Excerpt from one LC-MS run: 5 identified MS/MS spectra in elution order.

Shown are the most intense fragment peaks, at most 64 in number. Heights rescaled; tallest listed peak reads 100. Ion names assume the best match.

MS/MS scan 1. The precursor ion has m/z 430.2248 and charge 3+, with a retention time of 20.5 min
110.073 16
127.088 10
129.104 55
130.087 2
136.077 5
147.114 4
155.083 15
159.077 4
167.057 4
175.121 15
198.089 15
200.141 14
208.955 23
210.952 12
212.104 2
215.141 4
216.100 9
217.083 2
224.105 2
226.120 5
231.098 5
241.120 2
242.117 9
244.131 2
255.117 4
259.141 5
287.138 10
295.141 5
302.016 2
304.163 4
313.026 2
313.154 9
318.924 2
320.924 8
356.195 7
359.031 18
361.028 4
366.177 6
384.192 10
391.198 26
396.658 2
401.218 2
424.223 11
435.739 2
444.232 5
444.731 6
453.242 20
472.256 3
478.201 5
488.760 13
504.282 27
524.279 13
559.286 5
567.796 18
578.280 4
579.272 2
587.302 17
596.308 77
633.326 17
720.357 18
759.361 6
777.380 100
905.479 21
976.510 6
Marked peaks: y(7) (777.380) | y(12)++ (596.308) | y(4) (504.282) | y(3) (391.198) | y(8) (905.479) | y(8)++ (453.242) | y(11)++ (567.796) | y(6) (720.357) | y(12)-H2O++ (587.302) | y(5) (633.326) | int. GSA-H2O (198.089) | b(2) (155.083) | y(1) (175.121) | int. AK (200.141) | y(10)++ (524.279) | y(9)++ (488.760) | precursor-H2O+++ (424.223) | b(5) (384.192) | y(2)-NH3 (287.138) | a(2) (127.088) | b(4) (313.154) | int. GSA (216.100) | b(3) (242.117) | a(5) (356.195) | y(9) (976.510) | b(5)-H2O (366.177) | y(8)-NH3++ (444.731) | y(8)-H2O++ (444.232) | y(11)-NH3++ (559.286) | b(4)-H2O (295.141) | int. SA (159.077) | y(2) (304.163) | b(3)-H2O (224.105) | int. SE (217.083) | y(4)-NH3++ (244.131)
Best hit: PGSAAKGSELSER
Assignment confidence: secure, 99%
Modifications: none
Matched intensity: 72%
Bond coverage: 12 of 12

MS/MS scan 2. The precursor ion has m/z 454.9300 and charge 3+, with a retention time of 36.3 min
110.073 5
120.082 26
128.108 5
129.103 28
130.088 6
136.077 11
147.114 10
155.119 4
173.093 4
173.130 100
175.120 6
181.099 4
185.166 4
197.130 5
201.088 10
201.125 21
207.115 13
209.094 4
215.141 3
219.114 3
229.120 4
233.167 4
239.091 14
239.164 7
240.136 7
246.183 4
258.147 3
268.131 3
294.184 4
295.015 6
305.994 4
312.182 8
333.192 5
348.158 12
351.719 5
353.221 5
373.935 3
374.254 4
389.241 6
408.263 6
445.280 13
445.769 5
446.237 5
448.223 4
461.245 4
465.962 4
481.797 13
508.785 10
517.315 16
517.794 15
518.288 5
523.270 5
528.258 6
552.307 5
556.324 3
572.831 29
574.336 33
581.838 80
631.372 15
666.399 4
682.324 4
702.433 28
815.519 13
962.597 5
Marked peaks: a(2) (173.130) | y(10)++ (581.838) | y(5) (574.336) | y(10)-H2O++ (572.831) | y(6) (702.433) | y(1)-H2O (129.103) | imm. F (120.082) | b(2) (201.125) | y(9)++ (517.315) | y(11)++ (631.372) | y(8)++ (481.797) | y(7) (815.519) | int. EAF (348.158) | int. EA (201.088) | y(1) (147.114) | int. KE-H2O (240.136) | y(1)-NH3 (130.088) | y(7)++ (408.263) | y(6)++ (351.719) | int. VE (229.120) | int. EA-CO (173.093) | y(3) (374.254) | int. EAFL (461.245) | int. KE (258.147) | y(5)-H2O (556.324) | int. AF (219.114)
Best hit: TVEAFLKEAARK
Assignment confidence: probable, 90%
Modifications: none
Matched intensity: 68%
Bond coverage: 9 of 11

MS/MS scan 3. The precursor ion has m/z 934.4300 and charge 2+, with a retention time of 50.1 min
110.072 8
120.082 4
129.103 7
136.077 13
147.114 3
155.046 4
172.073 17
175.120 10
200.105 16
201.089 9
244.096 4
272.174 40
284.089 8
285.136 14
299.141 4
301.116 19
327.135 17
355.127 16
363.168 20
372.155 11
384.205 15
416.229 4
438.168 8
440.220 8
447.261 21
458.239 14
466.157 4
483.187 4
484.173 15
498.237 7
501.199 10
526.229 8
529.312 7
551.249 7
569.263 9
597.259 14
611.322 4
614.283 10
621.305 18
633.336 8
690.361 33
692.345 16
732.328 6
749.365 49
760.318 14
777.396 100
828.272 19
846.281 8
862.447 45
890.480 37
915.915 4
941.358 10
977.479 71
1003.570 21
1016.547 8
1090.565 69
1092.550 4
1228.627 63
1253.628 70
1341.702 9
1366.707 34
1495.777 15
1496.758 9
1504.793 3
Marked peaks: y(9) (977.479) | y(11) (1253.628) | y(10) (1090.565) | y(7) (749.365) | y(8) (862.447) | y(2) (272.174) | y(12) (1366.707) | b(3) (301.116) | y(5) (621.305) | b(2) (172.073) | b(4)-NH3 (355.127) | y(6) (692.345) | b(5)-NH3 (484.173) | y(4) (458.239) | b(6)-NH3 (597.259) | b(7)-NH3 (760.318) | imm. Y (136.077) | b(4) (372.155) | b(5) (501.199) | y(1) (175.120) | b(6) (614.283) | int. EA (201.089) | b(3)-NH3 (284.089) | int. NE (244.096) | b(2)-NH3 (155.046) | b(5)-H2O (483.187)
Best hit: GNEAELYIDIGAYGEPR at M+1
Assignment confidence: probable, 90%
Modifications: none
Matched intensity: 52%
Bond coverage: 14 of 16

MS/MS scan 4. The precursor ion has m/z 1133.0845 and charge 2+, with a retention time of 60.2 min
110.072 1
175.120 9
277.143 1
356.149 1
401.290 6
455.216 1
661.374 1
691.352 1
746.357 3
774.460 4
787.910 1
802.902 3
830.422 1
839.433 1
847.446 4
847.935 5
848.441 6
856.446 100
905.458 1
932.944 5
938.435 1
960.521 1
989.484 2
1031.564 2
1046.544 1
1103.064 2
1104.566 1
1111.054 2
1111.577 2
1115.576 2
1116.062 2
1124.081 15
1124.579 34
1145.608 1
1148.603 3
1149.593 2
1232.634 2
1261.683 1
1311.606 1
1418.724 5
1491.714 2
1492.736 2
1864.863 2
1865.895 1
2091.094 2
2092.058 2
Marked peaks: y(14)++ (856.446) | precursor-NH3++ (1124.579) | precursor-H2O++ (1124.081) | y(1) (175.120) | y(14)-NH3++ isotope (848.441) | y(3) (401.290) | b(16)++ (932.944) | y(12) (1418.724) | y(14)-NH3++ (847.935) | y(6) (774.460) | b(7) (847.446) | b(13)++ (746.357) | b(14)++ (802.902) | y(11) (1232.634) | b(17)++ (989.484) | y(9) (1031.564) | b(16) (1864.863) | b(13) (1491.714) | imm. H (110.072) | y(8) (960.521) | y(13)++ (787.910) | b(7)-NH3 (830.422) | b(6) (691.352) | y(5) (661.374) | y(15)-NH3++ (905.458) | y(10) (1145.608)
Best hit: [-17.0265]-QIITDHRWSNAGELMELIR
Assignment confidence: secure, 99%
Modifications: cyclisation to pyroglutamate on the N-terminus
Matched intensity: 87%
Bond coverage: 12 of 18

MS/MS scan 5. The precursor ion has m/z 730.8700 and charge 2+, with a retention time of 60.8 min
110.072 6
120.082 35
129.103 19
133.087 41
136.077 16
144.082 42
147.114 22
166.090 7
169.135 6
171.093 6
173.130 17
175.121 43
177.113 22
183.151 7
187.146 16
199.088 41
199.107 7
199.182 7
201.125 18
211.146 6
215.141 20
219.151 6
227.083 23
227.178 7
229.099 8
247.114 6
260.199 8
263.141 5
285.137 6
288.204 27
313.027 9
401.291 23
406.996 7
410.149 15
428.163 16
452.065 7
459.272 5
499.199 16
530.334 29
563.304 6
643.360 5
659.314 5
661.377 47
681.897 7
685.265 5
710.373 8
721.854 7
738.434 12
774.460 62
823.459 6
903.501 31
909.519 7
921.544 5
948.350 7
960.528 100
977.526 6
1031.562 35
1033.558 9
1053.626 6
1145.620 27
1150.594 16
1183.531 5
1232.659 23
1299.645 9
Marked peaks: y(8) (960.528) | y(6) (774.460) | y(5) (661.377) | y(1) (175.121) | y(9) (1031.562) | y(7) (903.501) | y(4) (530.334) | y(2) (288.204) | y(10) (1145.620) | y(3) (401.291) | b(1) (229.099) | int. LI (227.178) | int. LI-CO (199.182) | y(5)-H2O (643.360)
Best hit: [+42.0106]-WSNAGELMELIR
Assignment confidence: secure, 99%
Modifications: acetylation on the N-terminus
Matched intensity: 42%
Bond coverage: 11 of 11

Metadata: Source organism: Homo sapiens. Digestion enzyme: trypsin. The fragments were produced by HCD.